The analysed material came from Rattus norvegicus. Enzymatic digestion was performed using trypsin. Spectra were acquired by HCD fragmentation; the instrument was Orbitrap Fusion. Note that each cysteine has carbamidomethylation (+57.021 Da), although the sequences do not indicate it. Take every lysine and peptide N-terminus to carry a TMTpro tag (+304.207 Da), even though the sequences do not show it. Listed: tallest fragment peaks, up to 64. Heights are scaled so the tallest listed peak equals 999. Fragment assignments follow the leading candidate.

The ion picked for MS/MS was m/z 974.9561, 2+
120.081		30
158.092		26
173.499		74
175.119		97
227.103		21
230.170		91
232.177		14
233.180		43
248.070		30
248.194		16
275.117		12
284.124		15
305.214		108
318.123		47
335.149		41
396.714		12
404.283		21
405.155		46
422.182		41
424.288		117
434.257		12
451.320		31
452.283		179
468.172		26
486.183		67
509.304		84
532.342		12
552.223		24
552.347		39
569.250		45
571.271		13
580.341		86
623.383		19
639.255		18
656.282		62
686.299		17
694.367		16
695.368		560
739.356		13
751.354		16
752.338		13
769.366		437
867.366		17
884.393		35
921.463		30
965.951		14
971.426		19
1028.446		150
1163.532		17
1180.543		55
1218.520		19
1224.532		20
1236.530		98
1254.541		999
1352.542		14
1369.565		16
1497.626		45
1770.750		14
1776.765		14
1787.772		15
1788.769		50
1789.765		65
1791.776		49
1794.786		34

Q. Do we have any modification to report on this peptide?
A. No, none.

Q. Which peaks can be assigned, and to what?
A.
175.119: y1 +R
335.149: y2 +C
422.182: y3 +S
569.250: y4 +F
656.282: y5 +S
769.366: y6 +L
884.393: y7 +D
971.426: y8 +S
1028.446: y9 +G
1254.541: y11 +PE
1369.565: y12 +D
1497.626: y14 +GA
452.283: b1 +F
509.304: b2 +G
580.341: b3 +A
695.368: b4 +D
921.463: b6 +PE
1180.543: b9 +GSD
158.092: y1-NH3
318.123: y2-NH3
405.155: y3-NH3
552.223: y4-NH3
639.255: y5-NH3
751.354: y6-H2O
752.338: y6-NH3
867.366: y7-NH3
1236.530: y11-H2O
1352.542: y12-NH3
424.288: a1
552.347: a3
965.951: p-H2O^2
227.103: int PE
248.070: int SC
284.124: int ADP
486.183: int PEGSD
120.081: imm. F
305.214: cleaved tag

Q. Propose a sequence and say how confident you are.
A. FGADPEGSDLSFSCR
Estimated confidence: 99%

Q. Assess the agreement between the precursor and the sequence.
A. The calculated m/z comes out at 974.9551, for an error of +1.0 ppm.

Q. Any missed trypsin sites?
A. There are none.

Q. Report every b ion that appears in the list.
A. b1, b2, b3, b4, b6 and b9.